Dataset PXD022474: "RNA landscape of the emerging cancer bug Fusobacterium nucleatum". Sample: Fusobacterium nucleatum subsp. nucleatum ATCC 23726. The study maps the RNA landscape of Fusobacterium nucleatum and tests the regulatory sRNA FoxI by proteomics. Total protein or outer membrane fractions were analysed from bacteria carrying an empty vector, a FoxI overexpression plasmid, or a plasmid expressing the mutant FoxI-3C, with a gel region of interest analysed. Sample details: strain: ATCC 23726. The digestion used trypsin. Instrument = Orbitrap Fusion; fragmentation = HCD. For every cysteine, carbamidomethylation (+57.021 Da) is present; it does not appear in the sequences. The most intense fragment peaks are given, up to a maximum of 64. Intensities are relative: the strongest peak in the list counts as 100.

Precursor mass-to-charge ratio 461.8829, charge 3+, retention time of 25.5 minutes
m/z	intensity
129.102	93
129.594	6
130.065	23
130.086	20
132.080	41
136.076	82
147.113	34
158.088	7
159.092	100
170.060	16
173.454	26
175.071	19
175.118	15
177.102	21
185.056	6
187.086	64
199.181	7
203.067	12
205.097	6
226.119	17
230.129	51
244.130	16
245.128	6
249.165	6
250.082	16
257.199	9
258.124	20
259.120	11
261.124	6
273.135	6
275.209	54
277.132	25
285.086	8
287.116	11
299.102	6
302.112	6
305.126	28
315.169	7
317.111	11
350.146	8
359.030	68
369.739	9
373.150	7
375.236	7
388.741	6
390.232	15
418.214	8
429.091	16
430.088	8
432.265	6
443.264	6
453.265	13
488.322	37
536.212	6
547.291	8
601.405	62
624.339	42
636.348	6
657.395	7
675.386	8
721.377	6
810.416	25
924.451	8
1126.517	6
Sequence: AWDSNWYADKK [very high]
PTMs: none; Explained intensity: 46%; Backbone bonds with an ion: 8 of 10; Measured neutral mass: 1382.627 Da
Peak labels: [(129.102, "y(1)-H2O"), (129.594, "y(2)-NH3 2+"), (130.086, "y(1)-NH3"), (136.076, "Y immonium"), (147.113, "y(1)"), (159.092, "W immonium"), (230.129, "a(2)"), (257.199, "y(2)-H2O"), (258.124, "b(2)"), (275.209, "y(2)"), (299.102, "internal DSN-H2O"), (315.169, "internal ADK"), (317.111, "internal DSN"), (373.150, "b(3)"), (390.232, "y(3)"), (443.264, "y(4)-H2O"), (536.212, "internal WYAD"), (624.339, "y(5)"), (810.416, "y(6)"), (924.451, "y(7)"), (1126.517, "y(9)")]